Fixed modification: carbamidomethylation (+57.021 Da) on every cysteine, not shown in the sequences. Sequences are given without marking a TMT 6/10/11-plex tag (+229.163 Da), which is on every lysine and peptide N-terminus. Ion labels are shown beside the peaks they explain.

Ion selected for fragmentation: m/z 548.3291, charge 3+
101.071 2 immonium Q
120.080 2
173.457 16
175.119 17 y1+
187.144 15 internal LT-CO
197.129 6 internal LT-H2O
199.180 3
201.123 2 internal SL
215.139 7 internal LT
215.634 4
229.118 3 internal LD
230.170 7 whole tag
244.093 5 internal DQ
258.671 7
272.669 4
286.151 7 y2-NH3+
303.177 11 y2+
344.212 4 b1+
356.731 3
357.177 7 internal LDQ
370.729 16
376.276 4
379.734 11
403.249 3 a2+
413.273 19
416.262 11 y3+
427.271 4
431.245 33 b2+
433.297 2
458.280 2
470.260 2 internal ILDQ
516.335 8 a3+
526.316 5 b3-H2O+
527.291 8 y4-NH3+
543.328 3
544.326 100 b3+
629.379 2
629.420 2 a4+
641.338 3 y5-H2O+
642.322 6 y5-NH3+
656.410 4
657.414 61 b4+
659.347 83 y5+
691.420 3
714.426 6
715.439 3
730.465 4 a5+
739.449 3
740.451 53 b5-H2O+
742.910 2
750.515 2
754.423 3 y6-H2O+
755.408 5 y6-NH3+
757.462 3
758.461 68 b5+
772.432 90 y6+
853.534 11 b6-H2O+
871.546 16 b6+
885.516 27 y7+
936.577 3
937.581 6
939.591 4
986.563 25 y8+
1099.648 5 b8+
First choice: NSLLTILDQLQR
Confidence: 99%
Calculated mass: 1641.9617 Da
Explained intensity: 84%
Bond coverage: 11 of 11
Taxon: Homo sapiens
Observed mass: 1641.965 Da
Order not fixed by the main ion series: none

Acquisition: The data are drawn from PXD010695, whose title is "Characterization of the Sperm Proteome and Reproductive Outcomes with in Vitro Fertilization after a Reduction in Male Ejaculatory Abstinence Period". Biological source: Homo sapiens. Recorded for this sample: material: sperm from semen; clinical group: normal. Cleaved with trypsin. Fragmentation by HCD; spectra measured on Orbitrap Fusion.